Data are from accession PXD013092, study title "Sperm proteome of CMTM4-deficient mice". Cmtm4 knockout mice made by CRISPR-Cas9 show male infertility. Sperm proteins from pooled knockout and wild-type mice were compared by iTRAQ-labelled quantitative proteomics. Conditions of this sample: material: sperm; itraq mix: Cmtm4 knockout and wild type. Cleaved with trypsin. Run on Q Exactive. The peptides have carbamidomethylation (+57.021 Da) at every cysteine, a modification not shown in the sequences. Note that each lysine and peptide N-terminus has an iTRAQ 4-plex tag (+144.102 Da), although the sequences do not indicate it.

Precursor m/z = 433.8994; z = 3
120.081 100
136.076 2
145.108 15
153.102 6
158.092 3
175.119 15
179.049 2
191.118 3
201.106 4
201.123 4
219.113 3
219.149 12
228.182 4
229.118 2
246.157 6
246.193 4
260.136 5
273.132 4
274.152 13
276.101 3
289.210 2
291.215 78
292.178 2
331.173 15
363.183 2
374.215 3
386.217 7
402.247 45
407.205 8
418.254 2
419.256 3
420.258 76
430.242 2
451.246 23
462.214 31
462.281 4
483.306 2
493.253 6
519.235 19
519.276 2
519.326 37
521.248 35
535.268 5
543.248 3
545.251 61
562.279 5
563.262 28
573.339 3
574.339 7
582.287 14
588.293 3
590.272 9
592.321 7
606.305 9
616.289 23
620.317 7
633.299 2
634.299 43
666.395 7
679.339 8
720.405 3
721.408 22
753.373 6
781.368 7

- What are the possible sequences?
  EGMTAFVEK (0.99)

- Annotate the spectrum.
  291.215 y1, 420.258 y2, 519.326 y3, 666.395 y4, 274.152 b1, 331.173 b2, 462.214 b3, 563.262 b4, 634.299 b5, 781.368 b6, 402.247 y2-H2O, 720.405 y5-NH3, 545.251 b4-H2O, 616.289 b5-H2O, 246.157 a1, 535.268 a4, 606.305 a5, 753.373 a6, 191.118 int(AF-CO), 201.123 int(VE-CO), 219.113 int(AF), 229.118 int(VE), 120.081 F immonium, 145.108 intact tag

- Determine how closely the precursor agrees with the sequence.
  -1.6 ppm, based on a calculated m/z of 433.9001.

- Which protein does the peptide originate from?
  Enoyl-CoA hydratase, mitochondrial (Echs1, Q8BH95), residues 274 to 282.